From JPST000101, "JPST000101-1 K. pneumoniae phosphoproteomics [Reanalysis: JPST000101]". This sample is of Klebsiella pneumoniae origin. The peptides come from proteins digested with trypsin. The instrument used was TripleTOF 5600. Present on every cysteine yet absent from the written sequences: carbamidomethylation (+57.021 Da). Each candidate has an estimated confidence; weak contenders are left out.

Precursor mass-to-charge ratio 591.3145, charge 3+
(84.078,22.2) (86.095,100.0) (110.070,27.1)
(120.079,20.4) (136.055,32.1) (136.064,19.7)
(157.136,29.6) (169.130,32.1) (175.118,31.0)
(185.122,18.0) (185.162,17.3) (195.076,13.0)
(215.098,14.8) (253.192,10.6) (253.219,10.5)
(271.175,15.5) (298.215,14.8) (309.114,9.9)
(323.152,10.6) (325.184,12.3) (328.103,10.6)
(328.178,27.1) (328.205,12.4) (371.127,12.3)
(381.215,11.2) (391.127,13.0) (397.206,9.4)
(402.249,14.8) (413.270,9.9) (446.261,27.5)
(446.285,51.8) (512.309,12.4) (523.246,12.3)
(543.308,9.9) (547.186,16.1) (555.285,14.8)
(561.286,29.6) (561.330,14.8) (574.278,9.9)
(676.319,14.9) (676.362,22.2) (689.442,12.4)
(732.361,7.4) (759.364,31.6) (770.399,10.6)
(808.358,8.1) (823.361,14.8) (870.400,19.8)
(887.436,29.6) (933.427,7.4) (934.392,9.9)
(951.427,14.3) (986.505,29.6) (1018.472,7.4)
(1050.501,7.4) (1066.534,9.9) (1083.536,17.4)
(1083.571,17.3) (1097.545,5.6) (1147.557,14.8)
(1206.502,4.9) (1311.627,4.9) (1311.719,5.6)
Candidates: {"ALIVDIPVQM[Oxidation]DDGTIR": "50%", "ALIVDLPVQM[Oxidation]DDGTIR": "50%"}
Leucine and isoleucine cannot be told apart here.
Observed mass: 1770.922 Da
Peaks accounted for (top candidate): [(86.095, "imm L/I"), (157.136, "a_2"), (175.118, "y_1"), (271.175, "y_2-NH3"), (298.215, "b_3"), (512.309, "b_5"), (574.278, "y_10^2"), (676.319, "y_6"), (759.364, "y_7-CH4SO"), (823.361, "y_7"), (933.427, "y_8-H2O"), (934.392, "y_8-NH3"), (951.427, "y_8"), (1050.501, "y_9"), (1147.557, "y_10")]